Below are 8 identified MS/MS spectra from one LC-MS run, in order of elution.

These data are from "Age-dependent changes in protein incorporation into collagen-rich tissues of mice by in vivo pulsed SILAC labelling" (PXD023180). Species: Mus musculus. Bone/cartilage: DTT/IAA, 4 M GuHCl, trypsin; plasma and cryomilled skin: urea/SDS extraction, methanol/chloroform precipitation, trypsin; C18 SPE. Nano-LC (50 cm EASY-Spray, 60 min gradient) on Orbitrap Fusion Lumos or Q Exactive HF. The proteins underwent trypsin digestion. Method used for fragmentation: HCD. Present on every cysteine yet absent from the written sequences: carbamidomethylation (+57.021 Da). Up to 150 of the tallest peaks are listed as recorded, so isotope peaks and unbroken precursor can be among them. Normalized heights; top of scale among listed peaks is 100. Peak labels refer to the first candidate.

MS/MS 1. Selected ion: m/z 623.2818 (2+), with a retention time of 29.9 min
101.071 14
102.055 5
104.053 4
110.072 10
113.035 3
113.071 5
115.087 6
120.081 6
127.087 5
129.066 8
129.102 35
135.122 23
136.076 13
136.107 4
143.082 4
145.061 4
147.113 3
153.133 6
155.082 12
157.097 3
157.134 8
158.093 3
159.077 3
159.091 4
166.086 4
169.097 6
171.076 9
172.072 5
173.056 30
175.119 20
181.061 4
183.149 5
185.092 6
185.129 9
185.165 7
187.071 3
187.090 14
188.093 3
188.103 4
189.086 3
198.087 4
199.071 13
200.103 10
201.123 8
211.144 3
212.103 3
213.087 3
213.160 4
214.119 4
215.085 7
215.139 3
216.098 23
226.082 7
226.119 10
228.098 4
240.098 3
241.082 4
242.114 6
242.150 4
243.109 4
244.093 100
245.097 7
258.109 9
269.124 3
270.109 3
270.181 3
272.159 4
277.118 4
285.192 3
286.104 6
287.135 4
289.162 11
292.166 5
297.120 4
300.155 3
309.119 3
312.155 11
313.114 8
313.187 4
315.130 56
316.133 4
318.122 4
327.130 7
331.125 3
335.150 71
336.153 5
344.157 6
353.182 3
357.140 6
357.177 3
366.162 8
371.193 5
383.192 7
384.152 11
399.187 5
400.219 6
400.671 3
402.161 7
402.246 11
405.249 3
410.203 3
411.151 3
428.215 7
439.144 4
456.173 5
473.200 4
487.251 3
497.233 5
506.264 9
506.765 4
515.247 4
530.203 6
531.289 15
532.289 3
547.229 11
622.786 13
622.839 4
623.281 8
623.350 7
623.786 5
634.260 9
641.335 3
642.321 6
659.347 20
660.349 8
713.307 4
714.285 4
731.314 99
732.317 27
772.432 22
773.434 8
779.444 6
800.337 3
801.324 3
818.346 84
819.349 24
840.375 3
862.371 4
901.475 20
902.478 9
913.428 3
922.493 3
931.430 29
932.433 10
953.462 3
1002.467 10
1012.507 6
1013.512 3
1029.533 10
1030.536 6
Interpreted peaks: 175.119 -> y1, 335.150 -> y2, 547.229 -> y4, 634.260 -> y5, 731.314 -> y6, 366.162 -> y6++, 818.346 -> y7, 931.430 -> y8, 1002.467 -> y9, 173.056 -> b2, 244.093 -> b3, 315.130 -> b4, 428.215 -> b5, 515.247 -> b6, 158.093 -> y1-NH3, 318.122 -> y2-NH3, 530.203 -> y4-NH3, 713.307 -> y6-H2O, 714.285 -> y6-NH3, 800.337 -> y7-H2O, 801.324 -> y7-NH3, 400.671 -> y7-H2O++, 913.428 -> y8-H2O, 226.082 -> b3-H2O, 297.120 -> b4-H2O, 410.203 -> b5-H2O, 497.233 -> b6-H2O, 145.061 -> a2, 216.098 -> a3, 287.135 -> a4, 400.219 -> a5, 487.251 -> a6, 623.281 -> prec++, 101.071 -> int GA-CO, 115.087 -> int AA-CO, 129.066 -> int GA, 143.082 -> int AA, 157.097 -> int SP-CO, 157.134 -> int AL-CO, 185.092 -> int SP, 185.129 -> int AL, 200.103 -> int GAA, 201.123 -> int LS, 213.087 -> int PD, 272.159 -> int ALS, 313.187 -> int GAAL, 245.097 -> b3 isotope, 316.133 -> b4 isotope, 336.153 -> y2 isotope, 623.786 -> prec++ isotope, 732.317 -> y6 isotope, 819.349 -> y7 isotope, 932.433 -> y8 isotope
Rank 1: DGAALSPSPDCR
Estimated probability: 99%
Modifications: only the fixed ones; Organism: Mus musculus; Neutral mass: 1244.549 Da; Residues the ladder does not order: D1-G2, P9-D10

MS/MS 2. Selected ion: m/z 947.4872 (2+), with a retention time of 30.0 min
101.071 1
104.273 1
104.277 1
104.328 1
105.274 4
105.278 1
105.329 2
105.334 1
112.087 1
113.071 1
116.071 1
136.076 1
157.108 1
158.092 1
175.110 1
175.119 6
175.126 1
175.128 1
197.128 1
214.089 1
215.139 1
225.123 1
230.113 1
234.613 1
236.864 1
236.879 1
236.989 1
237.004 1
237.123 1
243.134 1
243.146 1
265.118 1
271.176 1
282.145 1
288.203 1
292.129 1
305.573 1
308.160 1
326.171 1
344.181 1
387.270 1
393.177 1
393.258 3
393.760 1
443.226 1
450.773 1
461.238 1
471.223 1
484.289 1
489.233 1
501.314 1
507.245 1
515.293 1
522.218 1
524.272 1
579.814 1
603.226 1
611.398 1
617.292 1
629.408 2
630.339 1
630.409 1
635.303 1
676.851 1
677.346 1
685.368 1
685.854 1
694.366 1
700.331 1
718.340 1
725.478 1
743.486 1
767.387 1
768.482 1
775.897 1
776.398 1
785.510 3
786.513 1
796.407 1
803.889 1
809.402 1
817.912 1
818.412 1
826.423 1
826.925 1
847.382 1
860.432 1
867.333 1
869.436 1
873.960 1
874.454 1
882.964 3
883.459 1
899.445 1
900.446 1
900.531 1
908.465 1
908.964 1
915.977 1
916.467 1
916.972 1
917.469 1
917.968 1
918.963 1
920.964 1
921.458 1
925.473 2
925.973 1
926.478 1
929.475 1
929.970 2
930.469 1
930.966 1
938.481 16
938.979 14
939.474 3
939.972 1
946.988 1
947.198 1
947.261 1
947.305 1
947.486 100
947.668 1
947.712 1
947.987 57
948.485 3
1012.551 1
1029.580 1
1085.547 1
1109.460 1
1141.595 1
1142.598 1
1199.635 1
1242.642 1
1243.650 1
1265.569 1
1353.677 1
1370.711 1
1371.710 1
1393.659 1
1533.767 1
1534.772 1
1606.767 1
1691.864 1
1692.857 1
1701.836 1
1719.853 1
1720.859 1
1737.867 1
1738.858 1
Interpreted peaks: 175.119 -> y1, 288.203 -> y2, 387.270 -> y3, 501.314 -> y4, 629.408 -> y5, 785.510 -> y6, 900.531 -> y7, 450.773 -> y7++, 1029.580 -> y8, 515.293 -> y8++, 579.814 -> y9++, 630.339 -> y10++, 694.366 -> y11++, 775.897 -> y12++, 826.423 -> y13++, 882.964 -> y14++, 243.134 -> b2, 344.181 -> b3, 507.245 -> b4, 635.303 -> b5, 1109.460 -> b9, 1265.569 -> b10, 1393.659 -> b11, 1606.767 -> b13, 803.889 -> b13++, 1719.853 -> b14, 860.432 -> b14++, 157.108 -> y1-H2O, 158.092 -> y1-NH3, 271.176 -> y2-NH3, 484.289 -> y4-NH3, 768.482 -> y6-NH3, 1012.551 -> y8-NH3, 1141.595 -> y9-NH3, 1242.642 -> y10-NH3, 1370.711 -> y11-NH3, 685.368 -> y11-H2O++, 685.854 -> y11-NH3++, 1533.767 -> y12-NH3, 767.387 -> y12-NH3++, 817.912 -> y13-NH3++, 873.960 -> y14-H2O++, 225.123 -> b2-H2O, 326.171 -> b3-H2O, 489.233 -> b4-H2O, 617.292 -> b5-H2O, 718.340 -> b6-H2O, 847.382 -> b7-H2O, 1701.836 -> b14-H2O, 215.139 -> a2, 1691.864 -> a14, 938.481 -> prec-H2O++, 947.486 -> prec++, 230.113 -> int QT, 237.123 -> int TY-CO, 243.146 -> int KN, 265.118 -> int TY, 292.129 -> int YQ, 393.177 -> int TYQ, 522.218 -> int YQTE, 101.071 -> imm. Q, 112.087 -> imm. R-NH3, 136.076 -> imm. Y, 630.409 -> y5 isotope, 776.398 -> y12++ isotope, 786.513 -> y6 isotope, 818.412 -> y13-NH3++ isotope, 826.925 -> y13++ isotope, 883.459 -> y14++ isotope, 938.979 -> prec-H2O++ isotope, 939.474 -> prec-H2O++ 2nd isotope, 939.972 -> prec-H2O++ 3rd isotope, 947.987 -> prec++ isotope, 948.485 -> prec++ 2nd isotope, 1142.598 -> y9-NH3 isotope, 1243.650 -> y10-NH3 isotope, 1371.710 -> y11-NH3 isotope, 1534.772 -> y12-NH3 isotope, 1692.857 -> a14 isotope, 1720.859 -> b14 isotope
Rank 1: ELTYQTEEDRKNVLR
Estimated probability: 99%
Modifications: none; Neutral mass: 1892.960 Da; Residues the ladder does not order: none

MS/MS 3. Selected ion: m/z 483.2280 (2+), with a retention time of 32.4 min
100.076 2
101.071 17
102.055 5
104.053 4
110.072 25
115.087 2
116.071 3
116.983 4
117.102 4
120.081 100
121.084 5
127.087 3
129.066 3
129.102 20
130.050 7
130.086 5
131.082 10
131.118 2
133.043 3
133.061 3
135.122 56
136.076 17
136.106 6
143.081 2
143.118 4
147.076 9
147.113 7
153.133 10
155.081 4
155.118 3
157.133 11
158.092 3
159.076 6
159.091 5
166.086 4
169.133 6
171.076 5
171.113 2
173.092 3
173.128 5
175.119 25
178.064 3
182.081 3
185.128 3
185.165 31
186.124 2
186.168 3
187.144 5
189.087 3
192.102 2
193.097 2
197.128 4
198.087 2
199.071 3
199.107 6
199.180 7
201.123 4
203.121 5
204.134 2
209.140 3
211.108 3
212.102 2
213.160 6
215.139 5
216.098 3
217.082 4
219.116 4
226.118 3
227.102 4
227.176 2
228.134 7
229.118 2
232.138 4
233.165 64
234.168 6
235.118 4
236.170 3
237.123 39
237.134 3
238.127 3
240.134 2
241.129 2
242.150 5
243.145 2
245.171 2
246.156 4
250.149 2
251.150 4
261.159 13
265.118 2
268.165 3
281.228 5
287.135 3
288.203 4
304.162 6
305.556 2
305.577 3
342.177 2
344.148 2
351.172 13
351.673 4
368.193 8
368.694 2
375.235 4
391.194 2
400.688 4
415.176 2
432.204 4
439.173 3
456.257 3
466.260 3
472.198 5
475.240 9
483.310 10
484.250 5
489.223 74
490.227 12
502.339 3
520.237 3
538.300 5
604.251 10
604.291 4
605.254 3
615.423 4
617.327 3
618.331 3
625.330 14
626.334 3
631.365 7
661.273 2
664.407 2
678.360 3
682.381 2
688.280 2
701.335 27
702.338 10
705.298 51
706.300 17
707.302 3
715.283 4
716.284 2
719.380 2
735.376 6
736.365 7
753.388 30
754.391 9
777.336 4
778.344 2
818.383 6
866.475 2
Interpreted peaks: 175.119 -> y1, 432.204 -> y3, 489.223 -> y4, 604.251 -> y5, 705.298 -> y6, 818.383 -> y7, 261.159 -> b2, 158.092 -> y1-NH3, 415.176 -> y3-NH3, 472.198 -> y4-NH3, 344.148 -> y6-H2O++, 400.688 -> y7-H2O++, 233.165 -> a2, 120.081 -> imm. F, 133.043 -> imm. C(cam), 121.084 -> imm. F isotope, 234.168 -> a2 isotope, 490.227 -> y4 isotope, 605.254 -> y5 isotope, 706.300 -> y6 isotope, 707.302 -> y6 2nd isotope
Rank 1: FLTDGPCR
Estimated probability: 99%
Modifications: only the fixed ones; Organism: Mus musculus; Neutral mass: 964.441 Da; Residues the ladder does not order: P6-C7

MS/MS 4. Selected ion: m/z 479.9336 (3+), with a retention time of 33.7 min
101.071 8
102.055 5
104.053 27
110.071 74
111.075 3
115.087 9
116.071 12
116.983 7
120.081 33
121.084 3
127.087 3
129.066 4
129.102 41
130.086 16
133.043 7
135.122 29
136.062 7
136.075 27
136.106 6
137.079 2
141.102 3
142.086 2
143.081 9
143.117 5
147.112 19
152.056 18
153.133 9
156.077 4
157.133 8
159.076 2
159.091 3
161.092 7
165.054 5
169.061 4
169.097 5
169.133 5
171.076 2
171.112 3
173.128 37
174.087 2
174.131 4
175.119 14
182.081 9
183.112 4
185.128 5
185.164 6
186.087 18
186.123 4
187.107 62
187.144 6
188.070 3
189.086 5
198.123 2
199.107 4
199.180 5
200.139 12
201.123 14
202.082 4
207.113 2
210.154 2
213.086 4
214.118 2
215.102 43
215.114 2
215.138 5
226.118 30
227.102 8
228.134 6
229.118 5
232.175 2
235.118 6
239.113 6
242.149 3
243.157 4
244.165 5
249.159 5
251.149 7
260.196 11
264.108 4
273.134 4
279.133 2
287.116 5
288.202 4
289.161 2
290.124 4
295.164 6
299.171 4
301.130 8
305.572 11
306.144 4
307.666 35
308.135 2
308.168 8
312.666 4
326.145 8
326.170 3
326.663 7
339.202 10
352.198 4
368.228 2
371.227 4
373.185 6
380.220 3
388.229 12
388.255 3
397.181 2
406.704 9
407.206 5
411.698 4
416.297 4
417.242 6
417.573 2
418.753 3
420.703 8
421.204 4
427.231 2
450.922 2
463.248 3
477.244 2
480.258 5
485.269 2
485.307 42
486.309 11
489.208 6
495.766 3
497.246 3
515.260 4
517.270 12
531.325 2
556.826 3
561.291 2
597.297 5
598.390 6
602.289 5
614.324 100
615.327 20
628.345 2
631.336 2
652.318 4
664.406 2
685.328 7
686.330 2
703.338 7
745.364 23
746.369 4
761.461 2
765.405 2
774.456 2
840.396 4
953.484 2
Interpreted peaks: 147.112 -> y1, 260.196 -> y2, 388.255 -> y3, 485.307 -> y4, 243.157 -> y4++, 598.390 -> y5, 368.228 -> y6++, 418.753 -> y7++, 556.826 -> y9++, 417.242 -> y10+++, 450.922 -> y11+++, 189.086 -> b2, 326.145 -> b3, 489.208 -> b4, 602.289 -> b5, 703.338 -> b6, 840.396 -> b7, 420.703 -> b7++, 953.484 -> b8, 477.244 -> b8++, 129.102 -> y1-H2O, 130.086 -> y1-NH3, 371.227 -> y3-NH3, 171.076 -> b2-H2O, 308.135 -> b3-H2O, 685.328 -> b6-H2O, 411.698 -> b7-H2O++, 161.092 -> a2, 339.202 -> int LPQ, 352.198 -> int LTH, 515.260 -> int THYL, 101.071 -> imm. Q, 110.071 -> imm. H, 136.075 -> imm. Y, 111.075 -> imm. H isotope, 137.079 -> imm. Y isotope, 417.573 -> y10+++ isotope, 421.204 -> b7++ isotope, 486.309 -> y4 isotope, 686.330 -> b6-H2O isotope
Rank 1: STHYLTHLPQIK
Estimated probability: 99%
Modifications: none; Organism: Mus musculus; Neutral mass: 1436.779 Da; Residues the ladder does not order: none

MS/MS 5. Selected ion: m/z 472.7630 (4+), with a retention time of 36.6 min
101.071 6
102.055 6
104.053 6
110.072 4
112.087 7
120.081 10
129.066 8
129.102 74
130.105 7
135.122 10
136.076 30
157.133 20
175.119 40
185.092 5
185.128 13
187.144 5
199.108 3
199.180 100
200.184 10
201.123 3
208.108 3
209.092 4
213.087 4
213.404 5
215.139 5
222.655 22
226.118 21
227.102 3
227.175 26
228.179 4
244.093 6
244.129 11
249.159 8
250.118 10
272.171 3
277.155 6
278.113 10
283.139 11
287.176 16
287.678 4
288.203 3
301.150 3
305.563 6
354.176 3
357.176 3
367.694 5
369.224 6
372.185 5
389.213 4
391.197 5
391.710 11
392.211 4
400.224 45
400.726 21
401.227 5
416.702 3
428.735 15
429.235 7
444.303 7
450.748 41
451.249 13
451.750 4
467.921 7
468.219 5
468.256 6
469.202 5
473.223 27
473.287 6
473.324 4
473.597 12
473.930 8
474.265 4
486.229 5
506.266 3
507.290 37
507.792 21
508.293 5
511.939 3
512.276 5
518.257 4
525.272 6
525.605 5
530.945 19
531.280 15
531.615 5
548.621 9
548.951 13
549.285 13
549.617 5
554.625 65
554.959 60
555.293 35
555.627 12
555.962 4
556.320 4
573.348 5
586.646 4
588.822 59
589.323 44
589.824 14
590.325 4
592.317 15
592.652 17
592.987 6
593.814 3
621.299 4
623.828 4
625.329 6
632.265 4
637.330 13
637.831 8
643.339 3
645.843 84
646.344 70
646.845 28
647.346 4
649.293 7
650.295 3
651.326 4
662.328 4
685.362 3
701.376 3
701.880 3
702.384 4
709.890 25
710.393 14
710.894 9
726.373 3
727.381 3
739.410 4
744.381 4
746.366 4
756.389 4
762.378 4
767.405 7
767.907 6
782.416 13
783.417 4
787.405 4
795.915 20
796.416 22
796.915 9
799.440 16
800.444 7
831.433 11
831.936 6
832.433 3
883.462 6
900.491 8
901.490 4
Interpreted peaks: 175.119 -> y1, 444.303 -> y3, 222.655 -> y3++, 573.348 -> y4, 287.176 -> y4++, 702.384 -> y5, 799.440 -> y6, 400.224 -> y6++, 900.491 -> y7, 450.748 -> y7++, 507.290 -> y8++, 588.822 -> y9++, 645.843 -> y10++, 709.890 -> y11++, 767.405 -> y12++, 511.939 -> y12+++, 795.915 -> y13++, 530.945 -> y13+++, 831.433 -> y14++, 554.625 -> y14+++, 592.317 -> y15+++, 227.175 -> b2, 556.320 -> y4-NH3, 685.362 -> y5-NH3, 782.416 -> y6-NH3, 391.710 -> y6-NH3++, 883.462 -> y7-NH3, 637.330 -> y10-NH3++, 701.376 -> y11-NH3++, 787.405 -> y13-NH3++, 199.180 -> a2, 101.071 -> int AG-CO, 129.066 -> int AG, 157.133 -> int LA-CO, 185.128 -> int LA, 187.144 -> int IT-CO, 199.108 -> int TP, 209.092 -> int PE-H2O, 215.139 -> int IT, 227.102 -> int PE, 244.093 -> int AGD, 244.129 -> int DK, 249.159 -> int YI-CO, 250.118 -> int NY-CO, 277.155 -> int YI, 278.113 -> int NY, 301.150 -> int GDK, 357.176 -> int LAGD, 372.185 -> int AGDK, 391.197 -> int NYI, 625.329 -> int PEELR, 102.055 -> imm. E, 112.087 -> imm. R-NH3, 136.076 -> imm. Y, 200.184 -> a2 isotope, 228.179 -> b2 isotope, 287.678 -> y4++ isotope, 392.211 -> y6-NH3++ isotope, 400.726 -> y6++ isotope, 401.227 -> y6++ 2nd isotope, 451.249 -> y7++ isotope, 451.750 -> y7++ 2nd isotope, 507.792 -> y8++ isotope, 508.293 -> y8++ 2nd isotope, 512.276 -> y12+++ isotope, 531.280 -> y13+++ isotope, 531.615 -> y13+++ 2nd isotope, 554.959 -> y14+++ isotope, 555.293 -> y14+++ 2nd isotope, 555.627 -> y14+++ 3rd isotope, 589.323 -> y9++ isotope, 589.824 -> y9++ 2nd isotope, 590.325 -> y9++ 3rd isotope, 592.652 -> y15+++ isotope, 592.987 -> y15+++ 2nd isotope, 637.831 -> y10-NH3++ isotope, 646.344 -> y10++ isotope, 646.845 -> y10++ 2nd isotope, 647.346 -> y10++ 3rd isotope, 701.880 -> y11-NH3++ isotope, 710.393 -> y11++ isotope, 710.894 -> y11++ 2nd isotope, 767.907 -> y12++ isotope, 783.417 -> y6-NH3 isotope, 796.416 -> y13++ isotope, 796.915 -> y13++ 2nd isotope, 800.444 -> y6 isotope, 831.936 -> y14++ isotope, 832.433 -> y14++ 2nd isotope, 901.490 -> y7 isotope
Rank 1: ILAGDKNYITPEELRR
Estimated probability: 99%
Modifications: none; Organism: Mus musculus; Neutral mass: 1887.023 Da; Residues the ladder does not order: L14-R15

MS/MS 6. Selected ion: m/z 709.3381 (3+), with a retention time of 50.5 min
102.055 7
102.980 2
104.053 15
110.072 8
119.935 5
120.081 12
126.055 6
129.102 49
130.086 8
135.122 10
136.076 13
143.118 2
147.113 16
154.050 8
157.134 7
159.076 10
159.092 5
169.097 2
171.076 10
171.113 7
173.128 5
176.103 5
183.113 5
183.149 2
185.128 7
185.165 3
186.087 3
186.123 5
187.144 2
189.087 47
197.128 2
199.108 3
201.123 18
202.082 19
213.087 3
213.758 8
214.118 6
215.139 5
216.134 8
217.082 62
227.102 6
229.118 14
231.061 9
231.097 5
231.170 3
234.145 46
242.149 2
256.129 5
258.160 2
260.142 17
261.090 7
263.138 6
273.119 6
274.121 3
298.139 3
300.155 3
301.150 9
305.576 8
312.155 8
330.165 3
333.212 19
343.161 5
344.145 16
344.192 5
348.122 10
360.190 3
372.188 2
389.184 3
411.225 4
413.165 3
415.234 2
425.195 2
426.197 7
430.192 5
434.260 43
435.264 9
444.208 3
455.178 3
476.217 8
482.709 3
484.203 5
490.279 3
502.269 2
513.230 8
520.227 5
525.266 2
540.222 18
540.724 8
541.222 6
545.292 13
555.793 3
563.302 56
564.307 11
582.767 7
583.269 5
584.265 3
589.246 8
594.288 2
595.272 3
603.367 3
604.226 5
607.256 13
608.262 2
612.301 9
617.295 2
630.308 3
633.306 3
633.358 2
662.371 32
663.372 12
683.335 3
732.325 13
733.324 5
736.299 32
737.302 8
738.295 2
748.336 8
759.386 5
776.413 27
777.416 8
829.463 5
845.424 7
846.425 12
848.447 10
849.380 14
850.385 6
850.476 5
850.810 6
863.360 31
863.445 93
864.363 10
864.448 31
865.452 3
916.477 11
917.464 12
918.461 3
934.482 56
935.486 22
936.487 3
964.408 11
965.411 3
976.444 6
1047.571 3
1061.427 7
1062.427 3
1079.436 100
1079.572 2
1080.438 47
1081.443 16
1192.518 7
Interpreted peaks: 147.113 -> y1, 234.145 -> y2, 333.212 -> y3, 434.260 -> y4, 563.302 -> y5, 662.371 -> y6, 776.413 -> y7, 863.445 -> y8, 934.482 -> y9, 1047.571 -> y10, 217.082 -> b2, 348.122 -> b3, 476.217 -> b4, 607.256 -> b5, 736.299 -> b6, 849.380 -> b7, 425.195 -> b7++, 964.408 -> b8, 482.709 -> b8++, 1079.436 -> b9, 540.222 -> b9++, 1192.518 -> b10, 129.102 -> y1-H2O, 130.086 -> y1-NH3, 216.134 -> y2-H2O, 545.292 -> y5-H2O, 759.386 -> y7-NH3, 846.425 -> y8-NH3, 916.477 -> y9-H2O, 917.464 -> y9-NH3, 630.308 -> y12-H2O++, 589.246 -> b5-H2O, 1061.427 -> b9-H2O, 189.087 -> a2, 157.134 -> int LA-CO, 159.076 -> int AS, 173.128 -> int TV-CO, 183.113 -> int TV-H2O, 185.128 -> int LA, 186.123 -> int NV-CO, 201.123 -> int TV, 202.082 -> int SN, 213.087 -> int ET-H2O, 214.118 -> int NV, 229.118 -> int ID, 231.061 -> int DD, 231.097 -> int ET, 260.142 -> int MK, 261.090 -> int EM, 273.119 -> int ASN, 300.155 -> int DLA, 301.150 -> int SNV, 312.155 -> int VET-H2O, 330.165 -> int VET, 343.161 -> int NVE, 344.145 -> int IDD, 372.188 -> int ASNV, 389.184 -> int EMK, 430.192 -> int SNVE, 444.208 -> int NVET, 502.269 -> int KMEI, 520.227 -> int EMKM, 102.055 -> imm. E, 104.053 -> imm. M, 435.264 -> y4 isotope, 540.724 -> b9++ isotope, 541.222 -> b9++ 2nd isotope, 564.307 -> y5 isotope, 608.262 -> b5 isotope, 663.372 -> y6 isotope, 737.302 -> b6 isotope, 777.416 -> y7 isotope, 850.385 -> b7 isotope, 864.448 -> y8 isotope, 865.452 -> y8 2nd isotope, 918.461 -> y9-NH3 isotope, 935.486 -> y9 isotope, 936.487 -> y9 2nd isotope, 965.411 -> b8 isotope, 1062.427 -> b9-H2O isotope, 1080.438 -> b9 isotope, 1081.443 -> b9 2nd isotope
Rank 1: SEMKMEIDDLASNVETVSK
Estimated probability: 99%
Modifications: none; Organism: Mus musculus; Neutral mass: 2124.992 Da; Residues the ladder does not order: S1-E2

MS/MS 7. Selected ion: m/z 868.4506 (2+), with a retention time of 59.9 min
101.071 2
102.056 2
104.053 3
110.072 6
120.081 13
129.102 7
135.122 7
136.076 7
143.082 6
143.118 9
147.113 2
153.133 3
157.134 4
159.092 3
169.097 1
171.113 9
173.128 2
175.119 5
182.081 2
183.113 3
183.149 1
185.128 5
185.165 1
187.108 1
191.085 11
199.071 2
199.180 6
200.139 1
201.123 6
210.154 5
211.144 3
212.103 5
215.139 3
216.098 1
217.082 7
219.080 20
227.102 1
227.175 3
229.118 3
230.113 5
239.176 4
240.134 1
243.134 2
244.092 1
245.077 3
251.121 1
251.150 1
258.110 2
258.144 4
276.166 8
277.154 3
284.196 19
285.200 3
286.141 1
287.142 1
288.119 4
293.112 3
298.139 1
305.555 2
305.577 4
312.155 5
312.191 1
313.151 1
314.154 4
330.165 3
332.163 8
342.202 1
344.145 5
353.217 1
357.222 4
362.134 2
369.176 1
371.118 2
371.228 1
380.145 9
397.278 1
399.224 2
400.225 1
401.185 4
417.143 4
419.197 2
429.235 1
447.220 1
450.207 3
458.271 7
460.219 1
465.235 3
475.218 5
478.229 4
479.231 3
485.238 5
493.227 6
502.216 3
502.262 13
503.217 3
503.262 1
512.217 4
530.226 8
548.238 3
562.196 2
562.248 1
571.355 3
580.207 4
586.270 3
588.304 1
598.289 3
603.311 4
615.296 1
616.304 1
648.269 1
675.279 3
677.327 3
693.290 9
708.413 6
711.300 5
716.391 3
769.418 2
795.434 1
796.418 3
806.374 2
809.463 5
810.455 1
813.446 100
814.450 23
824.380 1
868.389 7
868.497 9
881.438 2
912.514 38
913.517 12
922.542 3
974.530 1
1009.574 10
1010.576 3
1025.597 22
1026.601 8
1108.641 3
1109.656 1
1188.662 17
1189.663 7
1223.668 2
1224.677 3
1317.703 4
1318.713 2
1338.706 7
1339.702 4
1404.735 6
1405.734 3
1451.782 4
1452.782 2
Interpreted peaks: 175.119 -> y1, 276.166 -> y2, 502.262 -> y4, 603.311 -> y5, 716.391 -> y6, 813.446 -> y7, 912.514 -> y8, 1025.597 -> y9, 1188.662 -> y10, 1317.703 -> y11, 1404.735 -> y12, 219.080 -> b2, 332.163 -> b3, 419.197 -> b4, 548.238 -> b5, 711.300 -> b6, 824.380 -> b7, 485.238 -> y4-NH3, 795.434 -> y7-H2O, 796.418 -> y7-NH3, 314.154 -> b3-H2O, 401.185 -> b4-H2O, 530.226 -> b5-H2O, 693.290 -> b6-H2O, 806.374 -> b7-H2O, 191.085 -> a2, 173.128 -> int LS-CO, 183.113 -> int LS-H2O, 183.149 -> int PL-CO, 199.071 -> int SE-H2O, 201.123 -> int LS, 211.144 -> int PL, 215.139 -> int LT, 217.082 -> int SE, 227.102 -> int PE, 277.154 -> int YI, 293.112 -> int EY, 312.155 -> int LSE-H2O, 312.191 -> int PLT, 330.165 -> int LSE, 362.134 -> int SEY-H2O, 380.145 -> int SEY, 493.227 -> int LSEY, 102.056 -> imm. E, 104.053 -> imm. M, 136.076 -> imm. Y, 503.262 -> y4 isotope, 814.450 -> y7 isotope, 913.517 -> y8 isotope, 1026.601 -> y9 isotope, 1189.663 -> y10 isotope, 1318.713 -> y11 isotope, 1405.734 -> y12 isotope
Rank 1: SMLSEYIVPLTPETR
Estimated probability: 99%
Modifications: none; Organism: Mus musculus; Neutral mass: 1734.887 Da; Residues the ladder does not order: S1-M2, P12-E13

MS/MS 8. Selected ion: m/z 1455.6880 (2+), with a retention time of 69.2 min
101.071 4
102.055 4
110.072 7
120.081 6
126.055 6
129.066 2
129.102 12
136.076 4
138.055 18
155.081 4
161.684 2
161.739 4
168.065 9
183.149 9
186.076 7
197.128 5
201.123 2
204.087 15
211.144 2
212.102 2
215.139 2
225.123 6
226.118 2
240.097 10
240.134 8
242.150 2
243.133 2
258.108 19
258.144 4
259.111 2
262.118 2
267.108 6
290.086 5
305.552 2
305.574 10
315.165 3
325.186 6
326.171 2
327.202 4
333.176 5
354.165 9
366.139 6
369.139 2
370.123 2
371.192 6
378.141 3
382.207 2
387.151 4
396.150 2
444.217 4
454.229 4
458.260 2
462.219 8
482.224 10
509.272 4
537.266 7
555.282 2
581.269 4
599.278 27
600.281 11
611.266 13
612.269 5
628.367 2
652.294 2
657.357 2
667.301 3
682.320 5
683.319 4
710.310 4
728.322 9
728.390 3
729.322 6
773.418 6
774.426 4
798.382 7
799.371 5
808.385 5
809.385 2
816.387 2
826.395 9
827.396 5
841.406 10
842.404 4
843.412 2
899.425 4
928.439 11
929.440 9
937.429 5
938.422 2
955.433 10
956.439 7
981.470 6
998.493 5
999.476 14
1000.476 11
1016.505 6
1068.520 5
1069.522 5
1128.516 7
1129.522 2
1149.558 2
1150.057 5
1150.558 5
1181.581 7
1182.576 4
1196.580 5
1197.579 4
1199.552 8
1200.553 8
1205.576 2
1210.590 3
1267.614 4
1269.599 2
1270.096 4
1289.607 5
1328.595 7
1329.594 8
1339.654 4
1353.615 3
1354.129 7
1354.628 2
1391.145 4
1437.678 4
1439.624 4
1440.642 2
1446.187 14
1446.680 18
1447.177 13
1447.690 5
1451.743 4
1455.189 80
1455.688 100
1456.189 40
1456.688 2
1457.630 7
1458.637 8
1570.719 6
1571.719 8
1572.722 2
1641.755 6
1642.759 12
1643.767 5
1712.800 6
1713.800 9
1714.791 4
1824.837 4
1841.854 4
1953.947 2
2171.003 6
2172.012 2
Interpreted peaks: 333.176 -> y3, 462.219 -> y4, 599.278 -> y5, 728.322 -> y6, 841.406 -> y7, 928.439 -> y8, 999.476 -> y9, 1128.516 -> y10, 1199.552 -> y11, 1328.595 -> y12, 1457.630 -> y13, 1570.719 -> y14, 225.123 -> b2, 1289.607 -> b23++, 1354.129 -> b24++, 129.102 -> y1-H2O, 315.165 -> y3-H2O, 581.269 -> y5-H2O, 710.310 -> y6-H2O, 981.470 -> y9-H2O, 1439.624 -> y13-H2O, 1391.145 -> y25-H2O++, 197.128 -> a2, 371.192 -> int ELQ, 378.141 -> int EHE-H2O, 396.150 -> int EHE, 458.260 -> int KSEL, 101.071 -> imm. Q, 102.055 -> imm. E, 110.072 -> imm. H, 600.281 -> y5 isotope, 729.322 -> y6 isotope, 842.404 -> y7 isotope, 843.412 -> y7 2nd isotope, 929.440 -> y8 isotope, 1000.476 -> y9 isotope, 1129.522 -> y10 isotope, 1200.553 -> y11 isotope, 1329.594 -> y12 isotope, 1354.628 -> b24++ isotope, 1458.637 -> y13 isotope, 1571.719 -> y14 isotope, 1572.722 -> y14 2nd isotope
Rank 1: (pyro)-QIDQEKSELQASLEEAEASLEHEEGK
Estimated probability: 90%
Modifications: cyclisation to pyroglutamate on the N-terminus; Organism: Mus musculus; Neutral mass: 2909.361 Da; Residues the ladder does not order: Q1-I2, D3-S12, G25-K26